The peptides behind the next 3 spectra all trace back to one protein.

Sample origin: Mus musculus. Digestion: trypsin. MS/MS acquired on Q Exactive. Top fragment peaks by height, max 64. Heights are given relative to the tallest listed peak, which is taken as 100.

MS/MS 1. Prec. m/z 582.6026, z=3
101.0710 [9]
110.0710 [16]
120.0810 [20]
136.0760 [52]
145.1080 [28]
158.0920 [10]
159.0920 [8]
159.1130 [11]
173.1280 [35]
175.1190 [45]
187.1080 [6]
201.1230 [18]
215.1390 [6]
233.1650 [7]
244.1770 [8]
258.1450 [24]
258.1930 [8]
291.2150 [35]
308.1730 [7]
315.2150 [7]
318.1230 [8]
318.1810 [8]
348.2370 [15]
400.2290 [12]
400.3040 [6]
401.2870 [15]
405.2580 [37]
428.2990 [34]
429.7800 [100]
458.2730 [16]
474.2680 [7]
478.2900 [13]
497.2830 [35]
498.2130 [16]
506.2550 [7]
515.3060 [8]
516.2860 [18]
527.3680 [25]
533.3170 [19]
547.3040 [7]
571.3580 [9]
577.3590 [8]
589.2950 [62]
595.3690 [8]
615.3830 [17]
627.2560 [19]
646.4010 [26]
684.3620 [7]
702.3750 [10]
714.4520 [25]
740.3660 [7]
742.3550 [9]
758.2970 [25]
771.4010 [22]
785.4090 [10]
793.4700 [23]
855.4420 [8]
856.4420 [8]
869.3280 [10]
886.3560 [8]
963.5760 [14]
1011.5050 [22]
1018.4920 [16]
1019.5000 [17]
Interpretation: [iTRAQ4plex]-LESDISAQMEYC[Carbamidomethyl]R, 99%
Labelled peaks: [(101.0710, "Imm-Q"), (136.0760, "Imm-Y"), (145.1080, "tag ion"), (158.0920, "y1-NH3"), (175.1190, "y1"), (258.1930, "b1"), (318.1230, "y2-NH3"), (474.2680, "b3"), (498.2130, "y3"), (589.2950, "b4"), (627.2560, "y4"), (684.3620, "b5-H2O"), (702.3750, "b5"), (758.2970, "y5"), (771.4010, "b6-H2O"), (869.3280, "y6-NH3"), (886.3560, "y6")]

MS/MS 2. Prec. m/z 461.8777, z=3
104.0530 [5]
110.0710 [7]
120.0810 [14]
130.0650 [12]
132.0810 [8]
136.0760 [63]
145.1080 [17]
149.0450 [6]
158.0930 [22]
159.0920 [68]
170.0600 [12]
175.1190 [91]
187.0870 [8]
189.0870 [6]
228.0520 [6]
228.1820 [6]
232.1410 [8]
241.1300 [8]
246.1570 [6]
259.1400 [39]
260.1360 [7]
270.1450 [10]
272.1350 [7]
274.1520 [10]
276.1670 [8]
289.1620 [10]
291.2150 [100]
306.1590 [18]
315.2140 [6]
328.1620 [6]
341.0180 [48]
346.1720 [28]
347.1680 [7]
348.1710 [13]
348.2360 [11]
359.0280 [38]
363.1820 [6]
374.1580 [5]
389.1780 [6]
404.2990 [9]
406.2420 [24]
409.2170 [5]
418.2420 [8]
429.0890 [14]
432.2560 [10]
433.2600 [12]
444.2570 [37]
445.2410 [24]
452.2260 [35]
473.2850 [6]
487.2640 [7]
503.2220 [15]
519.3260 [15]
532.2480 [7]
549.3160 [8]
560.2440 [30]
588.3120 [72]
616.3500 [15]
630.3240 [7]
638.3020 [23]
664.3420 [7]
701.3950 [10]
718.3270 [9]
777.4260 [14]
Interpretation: [iTRAQ4plex]-EDGGGWWYNR, 99%
Labelled peaks: [(136.0760, "Imm-Y"), (145.1080, "tag ion"), (158.0930, "y1-NH3"), (159.0920, "Imm-W"), (175.1190, "y1"), (246.1570, "a1"), (272.1350, "y2-NH3"), (274.1520, "b1"), (289.1620, "y2"), (389.1780, "b2"), (452.2260, "y3"), (503.2220, "b4"), (532.2480, "a5"), (560.2440, "b5"), (638.3020, "y4")]

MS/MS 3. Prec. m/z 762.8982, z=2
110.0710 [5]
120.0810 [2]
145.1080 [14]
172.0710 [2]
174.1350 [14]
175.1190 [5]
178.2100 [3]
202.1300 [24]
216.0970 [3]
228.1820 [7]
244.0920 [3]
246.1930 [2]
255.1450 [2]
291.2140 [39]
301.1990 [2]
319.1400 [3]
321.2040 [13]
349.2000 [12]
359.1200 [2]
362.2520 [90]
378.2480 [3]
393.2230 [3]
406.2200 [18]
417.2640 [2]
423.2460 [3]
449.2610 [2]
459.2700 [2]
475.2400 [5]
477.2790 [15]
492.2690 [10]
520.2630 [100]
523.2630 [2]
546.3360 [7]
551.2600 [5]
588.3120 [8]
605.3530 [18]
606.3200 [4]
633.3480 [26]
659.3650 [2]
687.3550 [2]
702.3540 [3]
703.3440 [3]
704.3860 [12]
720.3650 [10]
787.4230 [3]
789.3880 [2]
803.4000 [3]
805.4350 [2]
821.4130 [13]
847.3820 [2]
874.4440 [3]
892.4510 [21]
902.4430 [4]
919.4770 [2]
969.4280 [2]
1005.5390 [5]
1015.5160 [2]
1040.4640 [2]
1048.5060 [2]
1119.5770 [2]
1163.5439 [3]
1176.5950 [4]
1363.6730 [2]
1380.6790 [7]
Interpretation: [iTRAQ4plex]-GFGNIATNEDAK[iTRAQ4plex], 99%
Labelled peaks: [(120.0810, "Imm-F"), (145.1080, "tag ion"), (172.0710, "int GN"), (174.1350, "a1"), (202.1300, "b1"), (216.0970, "int TN"), (244.0920, "int NE"), (291.2140, "y1"), (319.1400, "int FGN"), (321.2040, "a2"), (349.2000, "b2"), (359.1200, "int NED"), (362.2520, "y2"), (406.2200, "b3"), (459.2700, "y3-H2O"), (477.2790, "y3"), (492.2690, "a4"), (520.2630, "b4"), (588.3120, "y4-H2O"), (605.3530, "a5"), (606.3200, "y4"), (633.3480, "b5"), (687.3550, "b6-NH3"), (702.3540, "y5-H2O"), (703.3440, "y5-NH3"), (704.3860, "b6"), (720.3650, "y5"), (787.4230, "b7-H2O"), (803.4000, "y6-H2O"), (805.4350, "b7"), (821.4130, "y6"), (874.4440, "y7-H2O"), (892.4510, "y7"), (902.4430, "b8-NH3"), (919.4770, "b8"), (1005.5390, "y8"), (1119.5770, "y9"), (1163.5439, "b10"), (1176.5950, "y10")]

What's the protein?
Fibrinogen beta chain (Fgb, Q8K0E8).

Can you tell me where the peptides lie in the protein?
LESDISAQMEYCR (202-214), GFGNIATNEDAK (292-303), EDGGGWWYNR (417-426).

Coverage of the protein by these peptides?
That is 35 of 481 residues, so 7%.